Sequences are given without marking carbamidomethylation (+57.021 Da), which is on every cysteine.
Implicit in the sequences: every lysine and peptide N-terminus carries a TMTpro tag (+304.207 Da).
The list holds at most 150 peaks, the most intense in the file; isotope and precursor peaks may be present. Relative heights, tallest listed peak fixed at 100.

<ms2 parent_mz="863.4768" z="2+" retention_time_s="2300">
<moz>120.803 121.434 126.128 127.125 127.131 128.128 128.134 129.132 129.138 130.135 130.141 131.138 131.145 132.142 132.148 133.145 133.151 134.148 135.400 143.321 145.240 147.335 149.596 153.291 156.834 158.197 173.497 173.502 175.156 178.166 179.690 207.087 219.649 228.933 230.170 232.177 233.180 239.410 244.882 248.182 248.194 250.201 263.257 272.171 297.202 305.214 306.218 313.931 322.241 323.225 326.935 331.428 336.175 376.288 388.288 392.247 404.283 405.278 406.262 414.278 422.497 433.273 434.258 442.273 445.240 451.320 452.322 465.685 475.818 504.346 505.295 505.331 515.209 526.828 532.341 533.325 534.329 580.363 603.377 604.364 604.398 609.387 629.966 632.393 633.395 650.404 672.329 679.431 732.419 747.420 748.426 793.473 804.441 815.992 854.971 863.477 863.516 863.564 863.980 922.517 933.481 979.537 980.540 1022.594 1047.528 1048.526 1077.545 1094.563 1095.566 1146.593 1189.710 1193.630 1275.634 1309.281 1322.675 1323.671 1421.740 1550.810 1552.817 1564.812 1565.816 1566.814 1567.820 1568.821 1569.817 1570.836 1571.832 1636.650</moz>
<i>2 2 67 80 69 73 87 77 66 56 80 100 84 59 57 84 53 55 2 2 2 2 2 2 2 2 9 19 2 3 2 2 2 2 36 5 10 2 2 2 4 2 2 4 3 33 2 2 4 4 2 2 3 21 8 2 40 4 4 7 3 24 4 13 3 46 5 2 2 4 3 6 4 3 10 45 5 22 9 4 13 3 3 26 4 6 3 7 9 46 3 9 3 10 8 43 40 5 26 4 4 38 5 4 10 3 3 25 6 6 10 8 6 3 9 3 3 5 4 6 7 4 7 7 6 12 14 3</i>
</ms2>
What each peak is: 451.320 y1 +K, 580.363 y2 +E, 979.537 y6, 1094.563 y7 +D, 1193.630 y8 +V, 1322.675 y9 +E, 404.283 b1 +V, 533.325 b2 +E, 632.393 b3 +V, 747.420 b4 +D, 1146.593 b8, 1275.634 b9 +E, 1077.545 y7-NH3, 376.288 a1, 505.331 a2, 604.398 a3, 854.971 precursor-NH3(2+), 863.477 precursor(2+), 305.214 intact tag, 126.128 tag reporter, 127.125 tag reporter, 127.131 tag reporter, 128.128 tag reporter, 128.134 tag reporter, 129.132 tag reporter, 129.138 tag reporter, 130.135 tag reporter, 130.141 tag reporter, 131.138 tag reporter, 131.145 tag reporter, 132.142 tag reporter, 132.148 tag reporter, 133.145 tag reporter, 133.151 tag reporter, 134.148 tag reporter, 306.218 intact tag+i, 452.322 y1+i, 534.329 b2+i, 633.395 b3+i, 748.426 b4+i, 863.980 precursor(2+)+i, 980.540 y6+i, 1095.566 y7+i, 1323.671 y9+i
Hits:
- VEVDIGDNEK (prob. 50%)
- VVEDIGDNEK (prob. 20%)
These differ by one swap of neighbours.

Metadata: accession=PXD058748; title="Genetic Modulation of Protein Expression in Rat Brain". The sample comes from Rattus norvegicus. Sample details: material: whole brain. Enzyme: trypsin. How were the spectra acquired? On Orbitrap Fusion, using HCD.